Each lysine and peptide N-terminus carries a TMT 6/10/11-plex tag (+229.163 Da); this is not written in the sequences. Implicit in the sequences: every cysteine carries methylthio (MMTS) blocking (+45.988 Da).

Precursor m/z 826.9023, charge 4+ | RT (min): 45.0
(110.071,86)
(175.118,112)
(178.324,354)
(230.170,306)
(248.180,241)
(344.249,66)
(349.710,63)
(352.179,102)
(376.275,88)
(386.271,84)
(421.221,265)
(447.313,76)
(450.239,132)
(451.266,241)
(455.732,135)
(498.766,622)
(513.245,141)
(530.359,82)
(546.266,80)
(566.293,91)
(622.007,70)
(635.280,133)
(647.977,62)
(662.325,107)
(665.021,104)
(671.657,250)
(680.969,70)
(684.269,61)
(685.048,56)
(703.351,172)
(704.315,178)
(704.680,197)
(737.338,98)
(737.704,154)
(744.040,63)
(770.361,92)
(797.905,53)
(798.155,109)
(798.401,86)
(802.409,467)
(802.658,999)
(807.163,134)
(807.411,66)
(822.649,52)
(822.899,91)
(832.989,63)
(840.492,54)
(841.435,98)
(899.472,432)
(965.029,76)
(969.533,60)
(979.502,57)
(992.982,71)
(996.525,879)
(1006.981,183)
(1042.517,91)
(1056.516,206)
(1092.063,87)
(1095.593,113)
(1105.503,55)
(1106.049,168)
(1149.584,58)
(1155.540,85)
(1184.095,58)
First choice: RPNEDS[Phospho]DEDEEKGAVVPPVHDIYR (99%)
Calculated mass: 3303.5815 Da
Precursor error: -0.4 ppm
Cleavages seen: 12 of 23
Observed mass: 3303.580 Da
What each peak is: 110.071 (immonium H); 175.118 (y(1)); 230.170 (tag ion); 352.179 (y(5)++); 386.271 (b(1)); 421.221 (b(5)++); 450.239 (y(7)++); 451.266 (y(3)); 455.732 (b(6)-H3PO4++); 498.766 (y(8)++); 513.245 (b(7)-H3PO4++); 546.266 (int(PPVHD)); 566.293 (y(4)); 635.280 (b(9)-H3PO4++); 684.269 (b(9)++); 703.351 (y(5)); 704.315 (b(14)+++); 737.338 (b(15)+++); 770.361 (b(16)+++); 822.649 (precursor-NH3++++); 822.899 (precursor-NH3++++ isotope); 840.492 (y(13)++); 841.435 (b(5)); 899.472 (y(7)); 969.533 (y(15)++); 979.502 (y(8)-NH3); 996.525 (y(8)); 1006.981 (b(14)-H3PO4++); 1056.516 (b(15)-H3PO4++); 1095.593 (y(9)); 1105.503 (b(15)++); 1106.049 (b(16)-H3PO4++)

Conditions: This one is from Mus musculus. Sample conditions: strain: C57BL/6J; material: quadriceps muscle; extract: TiO2 phosphopeptide enrichment (acetyl-lysine flow-through); sex: female; mixed groups: young, aged, aged + Corylin, pooled reference. Peptides were produced with trypsin as the protease. Data acquired on Orbitrap Fusion Lumos.